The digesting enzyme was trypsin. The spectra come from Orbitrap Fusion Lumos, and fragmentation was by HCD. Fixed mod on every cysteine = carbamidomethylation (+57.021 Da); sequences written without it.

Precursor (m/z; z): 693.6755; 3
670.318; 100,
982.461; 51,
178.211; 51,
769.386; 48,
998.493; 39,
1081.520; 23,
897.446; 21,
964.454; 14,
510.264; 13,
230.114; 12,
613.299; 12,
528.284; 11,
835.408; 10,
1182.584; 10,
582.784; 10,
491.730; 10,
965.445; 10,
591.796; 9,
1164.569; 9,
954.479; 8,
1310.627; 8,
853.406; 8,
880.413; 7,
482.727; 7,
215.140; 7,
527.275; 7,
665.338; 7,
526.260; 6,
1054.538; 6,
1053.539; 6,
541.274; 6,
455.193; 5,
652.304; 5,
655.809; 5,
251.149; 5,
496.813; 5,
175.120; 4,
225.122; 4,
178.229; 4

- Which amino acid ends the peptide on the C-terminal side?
  R, that is, arginine.

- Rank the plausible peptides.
  1) ELERPGGNEVTQVGSTSYR 0.99

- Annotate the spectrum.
  175.120: y1 +R, 526.260: y4 +TSY, 613.299: y5 +S, 670.318: y6 +G, 769.386: y7 +V, 897.446: y8 +Q, 998.493: y9 +T, 528.284: b4, 853.406: b8, 982.461: b9 +E, 491.730: b9++, 1081.520: b10 +V, 541.274: b10++, 1182.584: b11 +T, 591.796: b11++, 1310.627: b12 +Q, 655.809: b12++, 652.304: y6-H2O, 880.413: y8-NH3, 225.122: b2-H2O, 510.264: b4-H2O, 665.338: b6-NH3, 835.408: b8-H2O, 964.454: b9-H2O, 965.445: b9-NH3, 482.727: b9-H2O++, 1164.569: b11-H2O, 582.784: b11-H2O++, 215.140: a2, 1053.539: a10, 230.114: internal TQ, 455.193: internal PGGNE, 1054.538: a10 isotope

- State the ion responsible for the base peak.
  Peak at m/z 670.318, assigned y6: the last 6 residues (GSTSYR), charge 1+.

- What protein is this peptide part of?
  Fibrinogen alpha chain (EGK_16176, G7MS63), residues 218 to 236 (other genes whose proteins hold it: 2).

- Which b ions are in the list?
  b4, b8, b9, b10, b11 and b12.

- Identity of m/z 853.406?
  Identity of m/z 853.406: b8 - the first 8 residues (ELERPGGN), charge 1+.